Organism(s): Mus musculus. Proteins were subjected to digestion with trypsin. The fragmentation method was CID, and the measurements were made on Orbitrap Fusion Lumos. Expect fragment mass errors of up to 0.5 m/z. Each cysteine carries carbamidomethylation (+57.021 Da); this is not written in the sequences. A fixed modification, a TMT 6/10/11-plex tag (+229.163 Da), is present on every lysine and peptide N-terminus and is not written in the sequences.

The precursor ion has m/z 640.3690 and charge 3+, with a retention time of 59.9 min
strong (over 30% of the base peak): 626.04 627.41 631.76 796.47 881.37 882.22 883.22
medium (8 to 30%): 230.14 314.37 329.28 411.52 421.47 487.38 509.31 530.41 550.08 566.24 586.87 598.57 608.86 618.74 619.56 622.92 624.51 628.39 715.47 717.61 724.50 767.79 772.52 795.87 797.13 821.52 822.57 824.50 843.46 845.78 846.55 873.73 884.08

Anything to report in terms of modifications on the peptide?
No, none to report.

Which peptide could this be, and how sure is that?
VGTPTRPCPPPPGK
Match confidence: 99%

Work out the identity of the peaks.
627.41 (y4+), 550.08 (b8++), 411.52 (y6++), 795.87 (y13++), 772.52 (b13++), 724.50 (y5+), 821.52 (y6+), 530.41 (y3+), 421.47 (b6++), 628.39 (y4+ iso1), 487.38 (b3+), 329.28 (b1+), 314.37 (y4++), 598.57 (b9++), 824.50 (b6-NH3+), 767.79 (y12++)

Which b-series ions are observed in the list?
b1, b3, b6, b8, b9 and b13.